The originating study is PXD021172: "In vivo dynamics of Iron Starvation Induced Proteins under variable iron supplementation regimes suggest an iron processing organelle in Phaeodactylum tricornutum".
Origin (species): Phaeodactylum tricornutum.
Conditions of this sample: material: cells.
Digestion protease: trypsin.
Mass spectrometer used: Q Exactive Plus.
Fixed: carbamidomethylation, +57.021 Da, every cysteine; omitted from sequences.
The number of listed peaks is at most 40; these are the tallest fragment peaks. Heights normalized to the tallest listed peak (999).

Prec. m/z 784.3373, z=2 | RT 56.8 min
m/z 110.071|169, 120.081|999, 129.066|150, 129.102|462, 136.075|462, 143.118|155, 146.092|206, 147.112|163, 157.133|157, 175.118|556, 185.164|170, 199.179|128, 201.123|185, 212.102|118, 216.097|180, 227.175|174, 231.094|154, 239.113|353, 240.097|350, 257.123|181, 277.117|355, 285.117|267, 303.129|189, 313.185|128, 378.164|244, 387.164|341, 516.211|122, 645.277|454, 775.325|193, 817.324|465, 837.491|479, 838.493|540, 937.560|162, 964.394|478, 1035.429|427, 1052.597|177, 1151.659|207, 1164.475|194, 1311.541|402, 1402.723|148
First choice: QQFEAFGDFCYR
Chance of being right: 0.99
Could also be: n/a
Formula: C71H94N18O21S | Mass error: +2.5 ppm | Matched intensity: 55% | Bond coverage: 7 of 11 | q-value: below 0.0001 | Protein: assimilatory sulfite reductase (ferredoxin) (PHATRDRAFT_24374, B7FRM6) | Position in protein: 601-612 | Taxon: Phaeodactylum tricornutum | Order taken from the database: G7-D8, F9-Y11
Peaks accounted for: 175.118 [y1] | 645.277 [y4] | 817.324 [y6] | 964.394 [y7] | 1035.429 [y8] | 1164.475 [y9] | 1311.541 [y10] | 257.123 [b2] | 239.113 [b2-H2O] | 240.097 [b2-NH3] | 387.164 [b3-NH3] | 516.211 [b4-NH3] | 775.325 [parent-H2O 2+] | 277.117 [internal-FE] | 120.081 [imm(F)] | 136.075 [imm(Y)]